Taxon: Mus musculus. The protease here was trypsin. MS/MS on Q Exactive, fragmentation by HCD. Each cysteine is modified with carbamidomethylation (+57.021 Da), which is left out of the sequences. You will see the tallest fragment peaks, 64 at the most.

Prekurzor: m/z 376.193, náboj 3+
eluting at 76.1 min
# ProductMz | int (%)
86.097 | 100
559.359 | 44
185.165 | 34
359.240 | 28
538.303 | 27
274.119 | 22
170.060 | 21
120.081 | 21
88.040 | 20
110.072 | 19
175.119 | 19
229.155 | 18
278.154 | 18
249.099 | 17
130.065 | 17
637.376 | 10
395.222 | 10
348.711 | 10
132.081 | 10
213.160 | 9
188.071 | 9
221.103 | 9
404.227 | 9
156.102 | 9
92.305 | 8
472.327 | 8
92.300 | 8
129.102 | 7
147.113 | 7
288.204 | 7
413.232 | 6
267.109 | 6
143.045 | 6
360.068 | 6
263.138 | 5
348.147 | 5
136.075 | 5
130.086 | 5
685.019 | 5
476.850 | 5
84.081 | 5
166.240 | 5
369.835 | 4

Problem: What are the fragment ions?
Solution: 86.097 = imm(L/I), 88.040 = a1, 110.072 = imm(H), 175.119 = y1, 249.099 = EH-H2O internal, 267.109 = EH internal, 274.119 = a2, 288.204 = y2, 348.711 = y6++, 359.240 = y3, 404.227 = y7-H2O++, 413.232 = y7++, 472.327 = y4, 559.359 = y5

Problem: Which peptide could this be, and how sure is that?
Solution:
1) DWEHSIALR	0.99

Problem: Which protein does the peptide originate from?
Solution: Scavenger receptor class A member 5 (Scara5, Q8K299), residues 291 to 299.

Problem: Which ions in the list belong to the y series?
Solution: y1, y2, y3, y4, y5, y6 and y7.